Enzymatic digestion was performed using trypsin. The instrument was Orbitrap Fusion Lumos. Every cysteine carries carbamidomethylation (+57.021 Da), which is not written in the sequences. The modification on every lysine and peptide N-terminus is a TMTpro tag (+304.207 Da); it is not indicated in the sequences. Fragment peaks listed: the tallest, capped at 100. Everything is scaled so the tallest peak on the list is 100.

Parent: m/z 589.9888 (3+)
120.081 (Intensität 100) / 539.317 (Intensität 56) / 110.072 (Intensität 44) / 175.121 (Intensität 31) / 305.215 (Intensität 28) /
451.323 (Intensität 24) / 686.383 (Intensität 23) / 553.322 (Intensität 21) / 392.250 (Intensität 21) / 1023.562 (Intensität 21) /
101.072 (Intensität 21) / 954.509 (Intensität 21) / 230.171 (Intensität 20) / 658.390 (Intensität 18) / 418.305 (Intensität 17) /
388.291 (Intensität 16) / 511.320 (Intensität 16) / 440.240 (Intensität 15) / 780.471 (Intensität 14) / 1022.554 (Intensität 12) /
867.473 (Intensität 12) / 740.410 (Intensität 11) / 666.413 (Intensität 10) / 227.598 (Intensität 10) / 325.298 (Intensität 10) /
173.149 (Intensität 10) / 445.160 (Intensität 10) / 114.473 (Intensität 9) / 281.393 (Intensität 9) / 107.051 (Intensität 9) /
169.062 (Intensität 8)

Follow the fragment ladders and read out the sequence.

The precursor has m/z 589.9888 and charge 3+, which gives a neutral mass of 1766.945 Da.

y series, reading in from the C-terminus, initial value water plus a proton (19.018):
y1 175.121: +156.103 = R
y3 440.240: +265.119 = a gap that fits H + Q (order open)
y4 553.322: +113.082 = L/I
y5 666.413: +113.091 = L/I
y7 867.473: +201.060 = a gap that fits N + S (order open)
y8 954.509: +87.036 = S
Difference between MH+ and the last y ion: 813.44 = residues left unassigned

b ladder, starting at 1.007 for a proton, read from the N-terminus:
b1 392.250: +391.243 = S with the terminal +304.21
b2 539.317: +147.067 = F
b3 686.383: +147.066 = F

b 686.383 plus y 954.509 differs from the neutral mass plus two protons by 128.07 = Q

These singly charged ions give only part of the sequence: SFFQS<gap 201.060>LL<gap 265.119>R. L = Leu or Ile.

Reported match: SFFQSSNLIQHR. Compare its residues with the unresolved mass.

201.060 = SN (calculated 201.075)
265.119 = QH (calculated 265.117)
Total: 1766.939 Da calculated, 1766.945 Da from the precursor.

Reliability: 0.99
Labelled peaks:
ion	m/z
y(1)	175.12
y(3)	440.24
y(4)	553.32
y(5)	666.41
y(7)	867.47
y(8)	954.51
b(1)	392.25
b(2)	539.32
b(3)	686.38
a(2)	511.32
a(3)	658.39
imm Q	101.07
imm H	110.07
imm F	120.08
intact tag	305.22